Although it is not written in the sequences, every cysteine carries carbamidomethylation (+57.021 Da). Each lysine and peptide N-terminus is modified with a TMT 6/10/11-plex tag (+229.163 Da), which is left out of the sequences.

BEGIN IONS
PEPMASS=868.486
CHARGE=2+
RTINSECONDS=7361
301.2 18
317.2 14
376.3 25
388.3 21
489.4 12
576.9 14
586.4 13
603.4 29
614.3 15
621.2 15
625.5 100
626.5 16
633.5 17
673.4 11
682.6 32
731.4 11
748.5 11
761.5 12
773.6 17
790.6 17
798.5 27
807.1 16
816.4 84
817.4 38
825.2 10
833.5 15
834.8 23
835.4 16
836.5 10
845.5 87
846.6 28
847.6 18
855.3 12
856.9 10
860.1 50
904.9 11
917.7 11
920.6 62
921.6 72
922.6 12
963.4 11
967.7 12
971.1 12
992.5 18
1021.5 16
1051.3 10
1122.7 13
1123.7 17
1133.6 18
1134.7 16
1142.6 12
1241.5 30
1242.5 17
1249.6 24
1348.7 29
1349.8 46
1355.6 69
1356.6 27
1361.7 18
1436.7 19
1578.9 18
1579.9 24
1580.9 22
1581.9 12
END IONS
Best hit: ASPESDFGINLK [almost certain]
Modified residues: only the fixed ones
Calculated monoisotopic mass: 1734.9558 Da
Explained intensity: 31%
Bonds covered: 8 of 11
Source protein: Neuroblast differentiation-associated protein AHNAK (AHNAK, Q09666)
Residues: 5551-5562
Taxon: Homo sapiens
Measured neutral mass: 1734.957 Da
Peptide ends: one end was not made by the enzyme
Fragment assignments:
mz,ion
376.3,y1 +K
489.4,y2 +L
603.4,y3 +N
773.6,y5 +GI
920.6,y6 +F
1122.7,y8 +SD
1348.7,y10 +PE
301.2,b1 +A
388.3,b2 +S
614.3,b4 +PE
816.4,b6 +SD
963.4,b7 +F
1133.6,b9 +GI
798.5,b6-H2O
673.4,a5
992.5,a8
586.4,a4 or y3-NH3
817.4,b6 M+1
1134.7,b9 M+1

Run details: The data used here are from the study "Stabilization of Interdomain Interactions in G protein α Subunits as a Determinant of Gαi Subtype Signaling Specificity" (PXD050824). Sample from Homo sapiens. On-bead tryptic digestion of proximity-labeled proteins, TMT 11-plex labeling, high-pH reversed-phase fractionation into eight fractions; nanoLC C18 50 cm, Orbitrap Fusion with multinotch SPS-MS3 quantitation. Digestion was done with trypsin. Instrument: Orbitrap Fusion (fragmentation by CID). The fragment scans are low resolution (about ±0.5 m/z).